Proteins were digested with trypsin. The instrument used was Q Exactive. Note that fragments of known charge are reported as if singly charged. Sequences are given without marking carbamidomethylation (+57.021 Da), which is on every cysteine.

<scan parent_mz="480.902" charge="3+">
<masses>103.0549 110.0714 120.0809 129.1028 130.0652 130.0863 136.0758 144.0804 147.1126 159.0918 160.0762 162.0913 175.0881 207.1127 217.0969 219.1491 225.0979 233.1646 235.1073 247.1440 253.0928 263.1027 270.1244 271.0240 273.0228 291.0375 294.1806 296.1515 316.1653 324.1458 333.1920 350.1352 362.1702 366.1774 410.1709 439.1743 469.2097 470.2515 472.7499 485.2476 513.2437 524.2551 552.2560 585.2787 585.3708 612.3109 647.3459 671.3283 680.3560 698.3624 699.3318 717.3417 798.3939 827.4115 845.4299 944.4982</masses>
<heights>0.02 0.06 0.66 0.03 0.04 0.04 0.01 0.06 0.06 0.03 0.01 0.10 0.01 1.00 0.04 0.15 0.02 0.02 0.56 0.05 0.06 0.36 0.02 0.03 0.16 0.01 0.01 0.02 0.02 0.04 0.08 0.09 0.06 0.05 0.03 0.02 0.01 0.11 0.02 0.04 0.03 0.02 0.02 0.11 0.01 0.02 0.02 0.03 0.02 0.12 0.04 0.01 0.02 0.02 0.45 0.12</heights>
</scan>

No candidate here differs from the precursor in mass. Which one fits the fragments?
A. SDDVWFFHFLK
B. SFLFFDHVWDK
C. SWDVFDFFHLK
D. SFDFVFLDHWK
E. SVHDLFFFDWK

Option D, SFDFVFLDHWK.

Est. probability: 0.99
Interpreted peaks: imm H 110.0714, imm F 120.0809, y1-H2O 129.1028, y1-NH3 130.0863, y1 147.1126, imm W 159.0918, a2 207.1127, b2-H2O 217.0969, int FV-CO 219.1491, int DH-CO 225.0979, b2 235.1073, int FV 247.1440, int DH 253.0928, int FD 263.1027, int HW-CO 296.1515, y2-NH3 316.1653, int HW 324.1458, y2 333.1920, b3 350.1352, int DFV 362.1702, int LDH 366.1774, int FDF 410.1709, int DHW 439.1743, y3 470.2515, y7^2 472.7499, int FLDH 513.2437, int LDHW 552.2560, y4 585.2787, y5-H2O 680.3560, y5 698.3624, y6-H2O 827.4115, y6 845.4299, y7 944.4982